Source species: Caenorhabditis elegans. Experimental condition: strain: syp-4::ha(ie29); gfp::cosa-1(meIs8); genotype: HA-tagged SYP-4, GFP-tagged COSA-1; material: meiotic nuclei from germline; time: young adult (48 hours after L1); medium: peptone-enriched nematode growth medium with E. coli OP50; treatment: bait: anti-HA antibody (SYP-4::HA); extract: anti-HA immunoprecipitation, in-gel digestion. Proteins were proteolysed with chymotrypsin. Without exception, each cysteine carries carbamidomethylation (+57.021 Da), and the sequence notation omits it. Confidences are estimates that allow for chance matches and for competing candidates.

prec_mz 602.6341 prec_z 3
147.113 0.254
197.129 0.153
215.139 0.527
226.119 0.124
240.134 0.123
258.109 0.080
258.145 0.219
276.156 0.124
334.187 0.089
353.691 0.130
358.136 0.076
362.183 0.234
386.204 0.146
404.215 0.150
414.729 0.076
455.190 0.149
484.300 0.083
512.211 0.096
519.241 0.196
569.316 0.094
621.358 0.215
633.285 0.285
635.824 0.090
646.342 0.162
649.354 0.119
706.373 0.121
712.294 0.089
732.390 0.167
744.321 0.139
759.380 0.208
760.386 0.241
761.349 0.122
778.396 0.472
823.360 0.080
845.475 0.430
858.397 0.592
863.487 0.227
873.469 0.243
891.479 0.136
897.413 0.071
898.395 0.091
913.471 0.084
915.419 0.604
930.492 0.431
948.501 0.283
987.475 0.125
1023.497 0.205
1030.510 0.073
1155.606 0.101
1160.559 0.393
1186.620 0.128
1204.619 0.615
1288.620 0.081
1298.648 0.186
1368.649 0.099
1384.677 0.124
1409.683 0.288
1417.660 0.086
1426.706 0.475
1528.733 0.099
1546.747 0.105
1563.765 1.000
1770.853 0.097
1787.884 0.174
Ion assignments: y1 +K = 147.113; y2 +E = 276.156; y3 +Q = 404.215; y4 +D = 519.241; y5 +N = 633.285; y6 +Q = 761.349; y7 +P = 858.397; y8 +G = 915.419; y11 +RNI = 1298.648; y12 +Q = 1426.706; y13 +H = 1563.765; b6 = 778.396; b7 +I = 891.479; b8 +G = 948.501; y2-H2O = 258.145; y3-H2O = 386.204; y6-NH3 = 744.321; y8-H2O = 897.413; y8-NH3 = 898.395; y12-NH3 = 1409.683; y13-NH3 = 1546.747; b3-H2O = 362.183; b5-H2O = 646.342; b6-H2O = 760.386; b7-H2O = 873.469; b8-H2O = 930.492; b10-H2O = 1155.606; b11-NH3 2+ = 635.824; b12-H2O = 1384.677; a2 = 215.139; a7 = 863.487; int(PQ) = 226.119; int(QE) = 258.109; int(QND) = 358.136; int(PQND) = 455.190; int(PQNDQE) = 712.294
Candidate sequences:
#1 ELHQRNIGPQNDQEK, probability 99%
Modified residues: none; Formula: C74H120N26O27; Calculated monoisotopic mass: 1804.8816 Da; Precursor error: -0.6 ppm; Intensity explained: 67%; Cleavages seen: 12 of 14; Cleavage: one end was not made by the enzyme